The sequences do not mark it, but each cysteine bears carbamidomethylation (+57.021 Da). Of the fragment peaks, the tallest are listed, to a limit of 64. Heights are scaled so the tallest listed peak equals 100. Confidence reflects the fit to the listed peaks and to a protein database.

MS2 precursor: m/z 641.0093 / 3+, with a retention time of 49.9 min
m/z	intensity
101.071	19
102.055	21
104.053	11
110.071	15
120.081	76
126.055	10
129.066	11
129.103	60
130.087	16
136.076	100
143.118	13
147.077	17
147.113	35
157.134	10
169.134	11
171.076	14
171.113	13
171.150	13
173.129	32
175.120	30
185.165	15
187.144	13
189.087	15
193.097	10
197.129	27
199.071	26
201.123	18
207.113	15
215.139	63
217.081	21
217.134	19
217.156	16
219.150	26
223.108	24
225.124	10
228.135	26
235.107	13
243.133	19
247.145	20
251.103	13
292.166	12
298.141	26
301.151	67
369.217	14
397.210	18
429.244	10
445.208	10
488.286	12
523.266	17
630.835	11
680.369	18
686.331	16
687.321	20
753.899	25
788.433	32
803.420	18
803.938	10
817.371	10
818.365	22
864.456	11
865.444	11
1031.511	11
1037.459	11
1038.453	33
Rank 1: ESVVFVQTDKPVYKPGQ
Conf.: 0.99
Molecular formula: C88H137N21O27; Monoisotopic mass: 1919.9993 Da; Mass error: +3.5 ppm; Matched intensity: 38%; Cleavages seen: 8 of 16; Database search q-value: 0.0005; Neutral mass: 1920.006 Da; Cleavage: one end was not made by the enzyme; Residues whose order the peaks leave open: E1-S2, Q7-K10, P11-Y13, P15-G16
Fragment ions:
| m/z | ion |
|---|---|
| 101.071 | imm. Q |
| 102.055 | a(1)+ |
| 120.081 | imm. F |
| 129.066 | y(1)-H2O+ |
| 136.076 | imm. Y |
| 147.077 | y(1)+ |
| 189.087 | a(2)+ |
| 199.071 | b(2)-H2O+ |
| 217.081 | b(2)+ |
| 298.141 | b(3)-H2O+ |
| 301.151 | y(3)+ |
| 397.210 | b(4)-H2O+ |
| 429.244 | y(4)+ |
| 488.286 | int(KPVY) |
| 630.835 | y(11)++ |
| 680.369 | y(12)++ |
| 753.899 | y(13)++ |
| 788.433 | y(7)+ |

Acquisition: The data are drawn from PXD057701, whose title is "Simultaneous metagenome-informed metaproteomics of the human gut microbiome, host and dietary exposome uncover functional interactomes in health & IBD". Organisms in this study: Homo sapiens and Mus musculus. Cleavage enzyme: trypsin. Fragmentation was carried out by HCD.